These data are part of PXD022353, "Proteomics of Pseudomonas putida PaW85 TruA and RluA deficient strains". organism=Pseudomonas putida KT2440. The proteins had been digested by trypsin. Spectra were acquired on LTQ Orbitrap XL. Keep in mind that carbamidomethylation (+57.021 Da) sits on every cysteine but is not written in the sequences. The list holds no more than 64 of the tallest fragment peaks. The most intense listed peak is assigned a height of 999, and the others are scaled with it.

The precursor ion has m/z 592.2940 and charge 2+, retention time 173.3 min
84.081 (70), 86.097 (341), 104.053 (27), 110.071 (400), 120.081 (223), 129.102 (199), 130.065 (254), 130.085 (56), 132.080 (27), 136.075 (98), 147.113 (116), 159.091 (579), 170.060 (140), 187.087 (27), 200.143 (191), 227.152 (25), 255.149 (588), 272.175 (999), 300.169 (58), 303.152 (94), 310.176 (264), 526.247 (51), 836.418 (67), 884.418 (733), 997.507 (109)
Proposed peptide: WLGGMLTN[+0.9840]YK
Confidence: 98%
Chemical formula: C55H82N12O15S
Calculated mass: 1182.5743 Da
Explained intensity: 65%
Bond coverage: 5 of 9
From protein: Small ribosomal subunit protein uS2 (rpsB, Q88MI0)
Organism: Pseudomonas putida
Stretches of unproven order: G3-L6, T7-N8
Annotated peaks:
84.081 70 immonium K-NH3
86.097 341 immonium L/I
104.053 27 immonium M
110.071 400 ?
120.081 223 ?
129.102 199 y1-H2O
130.065 254 ?
130.085 56 y1-NH3
132.080 27 ?
136.075 98 immonium Y
147.113 116 y1
159.091 579 immonium W
170.060 140 ?
187.087 27 ?
200.143 191 ?
227.152 25 ?
255.149 588 ?
272.175 999 a2
300.169 58 b2
303.152 94 ?
310.176 264 y2
526.247 51 y4
836.418 67 ?
884.418 733 y8
997.507 109 y9